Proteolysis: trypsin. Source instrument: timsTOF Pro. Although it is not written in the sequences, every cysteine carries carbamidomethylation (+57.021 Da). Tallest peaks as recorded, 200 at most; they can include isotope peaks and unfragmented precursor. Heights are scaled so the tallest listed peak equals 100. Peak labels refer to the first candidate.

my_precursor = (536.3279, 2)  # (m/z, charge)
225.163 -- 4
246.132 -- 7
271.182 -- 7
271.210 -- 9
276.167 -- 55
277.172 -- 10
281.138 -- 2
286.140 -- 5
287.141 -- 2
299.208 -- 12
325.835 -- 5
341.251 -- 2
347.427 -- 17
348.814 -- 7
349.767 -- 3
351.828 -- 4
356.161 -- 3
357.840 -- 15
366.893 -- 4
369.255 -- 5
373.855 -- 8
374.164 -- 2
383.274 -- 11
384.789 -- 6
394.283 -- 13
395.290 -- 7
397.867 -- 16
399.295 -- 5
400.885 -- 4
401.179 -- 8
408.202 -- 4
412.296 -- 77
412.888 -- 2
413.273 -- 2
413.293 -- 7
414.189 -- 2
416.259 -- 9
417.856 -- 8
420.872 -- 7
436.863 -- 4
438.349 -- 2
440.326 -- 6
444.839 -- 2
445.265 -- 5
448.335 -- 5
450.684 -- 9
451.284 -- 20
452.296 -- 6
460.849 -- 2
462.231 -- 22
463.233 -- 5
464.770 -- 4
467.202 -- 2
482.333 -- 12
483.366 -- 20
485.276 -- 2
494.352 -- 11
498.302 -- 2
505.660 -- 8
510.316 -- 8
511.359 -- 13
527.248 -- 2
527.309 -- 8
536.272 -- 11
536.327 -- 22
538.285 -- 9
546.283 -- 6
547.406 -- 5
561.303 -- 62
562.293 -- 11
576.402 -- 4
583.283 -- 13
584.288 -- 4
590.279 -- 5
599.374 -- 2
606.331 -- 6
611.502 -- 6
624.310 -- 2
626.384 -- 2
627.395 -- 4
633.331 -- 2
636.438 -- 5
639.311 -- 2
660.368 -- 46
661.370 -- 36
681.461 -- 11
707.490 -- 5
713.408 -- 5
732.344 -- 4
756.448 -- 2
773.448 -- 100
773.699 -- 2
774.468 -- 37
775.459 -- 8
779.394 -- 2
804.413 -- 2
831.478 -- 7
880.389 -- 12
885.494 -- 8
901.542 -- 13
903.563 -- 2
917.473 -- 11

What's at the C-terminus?
Residue: arginine (R).

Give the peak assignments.
276.167	y2
462.231	y4
561.303	y5
660.368	y6
773.448	y7
901.542	y8
451.284	y8++
299.208	b3
412.296	b4
511.359	b5
681.461	b7
374.164	y3-NH3
394.283	b4-H2O
271.210	a3
483.366	a5
536.327	parent++
286.140	internal-VAD
440.326	internal-KLVV
277.172	y2 isotope
287.141	internal-VAD isotope
395.290	b4-H2O isotope
463.233	y4 isotope
661.370	y6 isotope

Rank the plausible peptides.
GIKLVVADTR
Posterior probability: 99%
Alternative assignments: none

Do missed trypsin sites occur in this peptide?
The chain stayed uncut after K3, which makes 1.